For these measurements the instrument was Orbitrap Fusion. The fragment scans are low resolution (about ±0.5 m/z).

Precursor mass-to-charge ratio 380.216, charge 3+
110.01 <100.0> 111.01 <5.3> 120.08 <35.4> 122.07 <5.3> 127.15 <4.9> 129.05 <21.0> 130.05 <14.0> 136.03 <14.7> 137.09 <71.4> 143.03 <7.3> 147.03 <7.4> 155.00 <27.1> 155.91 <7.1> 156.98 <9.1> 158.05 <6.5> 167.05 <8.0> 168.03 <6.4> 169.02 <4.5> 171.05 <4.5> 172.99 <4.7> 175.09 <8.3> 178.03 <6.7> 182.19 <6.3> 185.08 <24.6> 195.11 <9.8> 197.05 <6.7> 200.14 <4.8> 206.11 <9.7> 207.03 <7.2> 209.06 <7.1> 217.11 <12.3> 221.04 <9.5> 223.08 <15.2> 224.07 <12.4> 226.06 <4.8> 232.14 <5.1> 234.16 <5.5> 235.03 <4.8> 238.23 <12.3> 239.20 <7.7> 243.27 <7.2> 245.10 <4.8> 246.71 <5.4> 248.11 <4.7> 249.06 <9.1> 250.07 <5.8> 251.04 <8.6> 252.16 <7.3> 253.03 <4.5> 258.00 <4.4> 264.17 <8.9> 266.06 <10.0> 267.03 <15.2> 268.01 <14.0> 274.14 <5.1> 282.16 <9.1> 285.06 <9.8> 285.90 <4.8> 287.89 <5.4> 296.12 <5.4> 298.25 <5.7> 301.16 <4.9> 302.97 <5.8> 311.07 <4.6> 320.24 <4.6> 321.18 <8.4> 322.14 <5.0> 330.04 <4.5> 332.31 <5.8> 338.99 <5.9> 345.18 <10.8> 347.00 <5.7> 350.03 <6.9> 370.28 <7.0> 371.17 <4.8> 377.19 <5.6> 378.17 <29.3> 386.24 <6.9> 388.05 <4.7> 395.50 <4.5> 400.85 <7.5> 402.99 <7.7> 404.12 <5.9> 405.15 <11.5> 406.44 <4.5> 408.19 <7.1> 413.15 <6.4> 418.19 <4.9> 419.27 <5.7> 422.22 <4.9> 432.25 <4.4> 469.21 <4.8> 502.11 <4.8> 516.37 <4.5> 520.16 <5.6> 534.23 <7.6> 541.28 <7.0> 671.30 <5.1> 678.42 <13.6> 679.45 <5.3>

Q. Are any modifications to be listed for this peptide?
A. Modified: yes (a heavy SILAC label on K1 and a heavy SILAC label on K9).

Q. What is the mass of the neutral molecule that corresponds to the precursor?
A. Result 1137.626 Da; calc: (m/z − 1.00728) × 3.

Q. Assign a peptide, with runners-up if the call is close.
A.
#1 K[+8.0142]SPFHEHIK[+8.0142] (99%)

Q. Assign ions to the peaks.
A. imm H (110.01), imm F (120.08), y1-H2O+ (137.09), y1+ (155.00), b2-H2O+ (206.11), y2-NH3+ (251.04), b3+ (321.18), y3+ (405.15), y4+ (534.23), y5+ (671.30)

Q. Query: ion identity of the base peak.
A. Peak m/z 110.01 -> imm H: the immonium ion of histidine.

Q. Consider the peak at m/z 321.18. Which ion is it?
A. m/z 321.18 is labelled b3+, which refers to the first 3 residues (KSP), charge 1+.

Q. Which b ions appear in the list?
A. b3.

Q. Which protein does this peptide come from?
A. Zinc finger protein 227 (ZNF227, Q86WZ6), residues 210 to 218.